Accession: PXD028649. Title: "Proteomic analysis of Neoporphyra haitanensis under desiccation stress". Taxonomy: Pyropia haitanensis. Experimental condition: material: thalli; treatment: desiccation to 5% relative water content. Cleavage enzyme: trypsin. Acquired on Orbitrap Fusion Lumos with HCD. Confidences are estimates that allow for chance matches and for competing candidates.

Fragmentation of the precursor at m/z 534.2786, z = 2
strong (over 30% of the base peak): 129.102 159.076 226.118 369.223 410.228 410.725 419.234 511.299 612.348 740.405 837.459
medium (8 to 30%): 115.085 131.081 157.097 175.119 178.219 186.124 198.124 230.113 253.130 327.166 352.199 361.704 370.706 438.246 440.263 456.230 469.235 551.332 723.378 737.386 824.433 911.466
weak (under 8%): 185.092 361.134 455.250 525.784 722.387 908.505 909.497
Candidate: GVSSGEIGKPH
Posterior probability: 0.99
Also possible: none found
Mods: none
Theoretical neutral mass: 1066.5407 Da
Error: +1.8 ppm
Bonds covered: 6 of 10
Specificity: one end was not made by the enzyme
Residues whose order the peaks leave open: G1-V2, G5-E6, G8-K9, P10-H11
Fragment annotation:
* 129.102 = a2
* 157.097 = b2
* 226.118 = b3-H2O
* 253.130 = y2
* 361.134 = internal SSGE
* 438.246 = y4
* 456.230 = y9++
* 551.332 = y5
* 737.386 = y7
* 824.433 = y8
* 911.466 = y9